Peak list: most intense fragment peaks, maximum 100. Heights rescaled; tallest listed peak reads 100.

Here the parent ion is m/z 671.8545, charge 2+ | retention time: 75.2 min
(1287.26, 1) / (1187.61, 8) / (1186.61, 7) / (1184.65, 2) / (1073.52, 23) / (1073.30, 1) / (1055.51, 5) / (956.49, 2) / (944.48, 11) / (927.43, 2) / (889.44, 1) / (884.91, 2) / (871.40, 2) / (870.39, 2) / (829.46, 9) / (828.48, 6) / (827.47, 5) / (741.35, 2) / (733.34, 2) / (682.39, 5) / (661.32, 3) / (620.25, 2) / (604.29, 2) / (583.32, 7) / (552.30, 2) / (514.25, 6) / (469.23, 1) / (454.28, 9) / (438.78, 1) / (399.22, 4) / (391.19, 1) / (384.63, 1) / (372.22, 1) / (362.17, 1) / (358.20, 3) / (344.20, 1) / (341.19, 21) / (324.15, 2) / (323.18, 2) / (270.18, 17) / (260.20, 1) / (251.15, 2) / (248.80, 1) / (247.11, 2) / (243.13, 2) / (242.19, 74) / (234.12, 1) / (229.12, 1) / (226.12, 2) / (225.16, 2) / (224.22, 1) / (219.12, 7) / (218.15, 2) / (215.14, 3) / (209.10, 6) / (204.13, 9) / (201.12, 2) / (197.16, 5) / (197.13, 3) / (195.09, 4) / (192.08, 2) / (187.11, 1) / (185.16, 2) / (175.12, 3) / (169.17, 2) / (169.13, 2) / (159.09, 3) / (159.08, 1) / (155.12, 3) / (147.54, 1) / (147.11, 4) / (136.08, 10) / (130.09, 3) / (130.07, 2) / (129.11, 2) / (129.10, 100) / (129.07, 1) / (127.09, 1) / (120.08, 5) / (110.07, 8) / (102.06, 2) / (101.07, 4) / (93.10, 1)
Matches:
  (+57.02)-VLEDFVEIHGK (probable)
Mods: carbamidomethylation on the N-terminus; Elemental formula: C61H95N15O19; Monoisotopic mass: 1341.6929 Da; Precursor mass error: +1.2 ppm; Bonds covered: 10 of 10; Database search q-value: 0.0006; Source protein: Alpha-crystallin A chain (Cryaa, P24622); Position in protein: 112-122; Species: Mus musculus; Observed mass: 1341.694 Da; Residues the ladder does not order: none
Fragment ions: 102.06 imm E, 110.07 imm H, 120.08 imm F, 129.10 a1, 130.09 y1-NH3, 147.11 y1, 187.11 y2-NH3, 195.09 int(HG), 201.12 int(VE-CO), 204.13 y2, 215.14 int(LE-CO), 229.12 int(VE), 242.19 a2, 243.13 int(LE), 251.15 int(IH), 270.18 b2, 323.18 y3-H2O, 341.19 y3, 362.17 int(DFV), 399.22 b3, 454.28 y4, 514.25 b4, 583.32 y5, 661.32 b5, 682.39 y6, 829.46 y7, 944.48 y8, 1055.51 y9-H2O, 1073.52 y9, 1186.61 y10, 1187.61 y10 isotope

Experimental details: This sample is of Mus musculus origin. Retinal proteomes of inherited retinal degeneration mouse models were compared with age- and sex-matched wild-type mice to find shared disease pathways and possible drug targets in retinitis pigmentosa. This set holds the rd10 cohort reared in darkness to postnatal day 28, then moved to cyclic light and sampled at postnatal day 38, with 6 rd10 and 6 wild-type retinas analysed by data-dependent acquisition. Frozen retinas ground in liquid nitrogen, lysed in SDC buffer, reduced with TCEP, alkylated with chloroacetamide, digested with Lys-C and trypsin, desalted on C18; label-free DDA LC-MS/MS on Q Exactive, MaxQuant/MaxLFQ quantification. Sample details: material: retina; genotype: wild type; health: healthy; time: postnatal day 38; setting: dark rearing to postnatal day 28, then cyclic light rearing for 9 days; sex: male. Proteins were subjected to digestion with trypsin. The measurements used Q Exactive as the mass spectrometer and HCD for fragmentation.